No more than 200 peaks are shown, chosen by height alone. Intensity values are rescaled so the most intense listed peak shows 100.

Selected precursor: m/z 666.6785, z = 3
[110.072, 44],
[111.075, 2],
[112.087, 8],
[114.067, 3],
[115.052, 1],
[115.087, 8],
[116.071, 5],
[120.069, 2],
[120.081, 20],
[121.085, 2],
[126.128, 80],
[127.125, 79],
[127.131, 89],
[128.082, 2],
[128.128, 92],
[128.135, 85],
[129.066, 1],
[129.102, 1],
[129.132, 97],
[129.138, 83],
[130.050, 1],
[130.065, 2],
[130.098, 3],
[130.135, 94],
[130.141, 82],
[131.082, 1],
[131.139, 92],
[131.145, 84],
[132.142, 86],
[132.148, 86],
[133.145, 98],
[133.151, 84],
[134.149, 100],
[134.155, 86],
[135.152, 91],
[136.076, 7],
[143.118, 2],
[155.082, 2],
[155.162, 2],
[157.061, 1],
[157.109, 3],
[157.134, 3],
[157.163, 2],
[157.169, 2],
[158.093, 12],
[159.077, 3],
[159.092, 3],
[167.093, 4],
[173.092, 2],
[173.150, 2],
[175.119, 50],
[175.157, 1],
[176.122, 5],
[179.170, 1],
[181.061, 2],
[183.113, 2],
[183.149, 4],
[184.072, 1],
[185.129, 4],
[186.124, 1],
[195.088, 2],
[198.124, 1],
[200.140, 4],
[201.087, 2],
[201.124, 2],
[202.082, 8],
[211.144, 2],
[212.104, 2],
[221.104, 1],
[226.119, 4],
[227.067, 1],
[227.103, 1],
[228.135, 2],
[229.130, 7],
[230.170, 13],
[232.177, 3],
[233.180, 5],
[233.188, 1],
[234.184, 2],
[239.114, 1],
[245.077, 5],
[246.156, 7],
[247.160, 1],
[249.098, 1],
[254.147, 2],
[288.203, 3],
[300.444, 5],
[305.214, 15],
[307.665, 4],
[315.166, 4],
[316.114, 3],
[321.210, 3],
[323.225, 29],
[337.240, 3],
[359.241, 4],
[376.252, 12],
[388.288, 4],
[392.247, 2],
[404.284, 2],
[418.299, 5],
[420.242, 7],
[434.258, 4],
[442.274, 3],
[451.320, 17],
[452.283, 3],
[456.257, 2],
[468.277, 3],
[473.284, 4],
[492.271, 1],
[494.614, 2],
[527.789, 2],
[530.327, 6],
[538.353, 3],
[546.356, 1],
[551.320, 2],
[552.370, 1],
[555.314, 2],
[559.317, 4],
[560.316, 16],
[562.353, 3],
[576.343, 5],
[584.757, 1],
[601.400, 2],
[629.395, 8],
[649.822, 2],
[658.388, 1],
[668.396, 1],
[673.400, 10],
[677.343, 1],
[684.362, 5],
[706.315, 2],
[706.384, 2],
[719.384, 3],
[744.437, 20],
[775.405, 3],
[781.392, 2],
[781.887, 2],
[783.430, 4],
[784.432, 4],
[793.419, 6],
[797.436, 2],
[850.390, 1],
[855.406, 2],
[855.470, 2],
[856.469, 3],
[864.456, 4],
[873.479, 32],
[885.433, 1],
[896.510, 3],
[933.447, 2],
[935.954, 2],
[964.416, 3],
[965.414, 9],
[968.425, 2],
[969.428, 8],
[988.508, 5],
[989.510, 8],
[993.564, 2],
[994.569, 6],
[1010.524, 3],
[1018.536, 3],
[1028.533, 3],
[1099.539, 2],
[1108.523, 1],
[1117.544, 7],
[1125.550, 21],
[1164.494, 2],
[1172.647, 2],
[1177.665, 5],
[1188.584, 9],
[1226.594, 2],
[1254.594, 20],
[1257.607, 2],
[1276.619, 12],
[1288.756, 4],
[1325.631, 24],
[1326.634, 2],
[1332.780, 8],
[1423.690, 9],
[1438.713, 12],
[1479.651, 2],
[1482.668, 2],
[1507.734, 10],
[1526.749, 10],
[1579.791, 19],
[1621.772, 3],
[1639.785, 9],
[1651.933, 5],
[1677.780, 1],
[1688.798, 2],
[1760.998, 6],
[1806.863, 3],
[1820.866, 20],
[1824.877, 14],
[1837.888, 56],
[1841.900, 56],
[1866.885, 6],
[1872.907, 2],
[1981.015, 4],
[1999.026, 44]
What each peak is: y(1) at 175.119, y(2) at 246.156, y(3) at 359.241, y(4) at 473.284, y(5) at 560.316, y(6) at 673.400, y(7) at 744.437, y(8) at 873.479, y(9) at 988.508, y(10) at 1117.544, y(11) at 1188.584, b(1) at 420.242, b(2) at 576.343, b(6) at 1010.524, b(7) at 1125.550, b(8) at 1254.594, b(9) at 1325.631, b(10) at 1438.713, b(12) at 1639.785, y(1)-18 at 157.109, y(1)-17 at 158.093, y(2)-17 at 229.130, y(4)-17 at 456.257, y(8)-18 at 855.470, y(10)-18 at 1099.539, y(12)-18 at 1257.607, b(2)-17 at 559.317, b(3)-17 at 706.384, b(4)-17 at 793.419, b(5)-17 at 864.456, b(7)-17 at 1108.523, b(11)-18 at 1507.734, b(12)-18 at 1621.772, a(1) at 392.247, a(8) at 1226.594, internal LSN at 315.166, internal AED at 316.114, Imm-R-17 at 112.087, Imm-F at 120.081, tag ion at 305.214, reporter at 126.128, reporter at 127.125, reporter at 127.131, reporter at 128.128, reporter at 128.135, reporter at 129.132, reporter at 129.138, reporter at 130.135, reporter at 130.141, reporter at 131.139, reporter at 131.145, reporter at 132.142, reporter at 132.148, reporter at 133.145, reporter at 133.151, reporter at 134.149, reporter at 134.155, reporter at 135.152, Imm-F iso1 at 121.085, y(1) iso1 at 176.122, y(2) iso1 at 247.160, b(9) iso1 at 1326.634
Candidates:
- [TMTpro]-DRFSAEDEALSNIAR [99%]
Modifications: a TMTpro tag on the N-terminus
Chemical formula: C78[13C]7H137N23[15N]2O30
Calculated monoisotopic mass: 1997.0139 Da
Precursor mass error: -0.1 ppm
Explained intensity: 74%
Bond coverage: 13 of 14
Observed mass: 1997.014 Da
Residues whose order the peaks leave open: F3-S4

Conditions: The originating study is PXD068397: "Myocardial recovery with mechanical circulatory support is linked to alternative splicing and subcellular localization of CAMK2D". The sample is from Homo sapiens. The sample was digested using trypsin. Note that the instrument was Q Exactive HF-X. Peaks come from MaxQuant's processed lists, in which most multiply charged fragments are given as 1+.